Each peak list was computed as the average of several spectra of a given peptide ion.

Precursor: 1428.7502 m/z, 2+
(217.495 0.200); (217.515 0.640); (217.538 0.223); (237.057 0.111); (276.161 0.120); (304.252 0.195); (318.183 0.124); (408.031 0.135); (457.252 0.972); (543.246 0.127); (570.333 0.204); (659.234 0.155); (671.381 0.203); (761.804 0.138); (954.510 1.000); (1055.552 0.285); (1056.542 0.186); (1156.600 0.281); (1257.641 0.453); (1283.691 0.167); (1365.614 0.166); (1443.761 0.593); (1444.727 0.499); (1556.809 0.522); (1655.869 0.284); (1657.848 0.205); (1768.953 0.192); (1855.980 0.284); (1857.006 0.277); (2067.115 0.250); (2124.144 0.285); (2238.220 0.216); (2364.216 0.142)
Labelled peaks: 318.183 is b3, 457.252 is y4, 570.333 is y5, 671.381 is y6, 954.510 is y8, 1055.552 is y9, 1056.542 is y9 13C, 1156.600 is y10, 1257.641 is y11, 1443.761 is y12, 1556.809 is y13, 1655.869 is y14, 1768.953 is y15, 1855.980 is y16, 1857.006 is y16 13C, 2238.220 is y20
Proposed sequence: FAVSN[Deamidated]VN[Deamidated]GPISLVIWTTTPWTLPANR, probability 99%
PTMs: deamidation on N5 and deamidation on N7
Chemical formula: C133H202N32O38
Theoretical neutral mass: 2855.4858 Da
Backbone bonds with an ion: 14 of 25
Protein: Isoleucine--tRNA ligase (ileS, P00956)
Location: 226-251
Species: Escherichia coli

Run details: Derived from Escherichia coli. Fragmentation = HCD.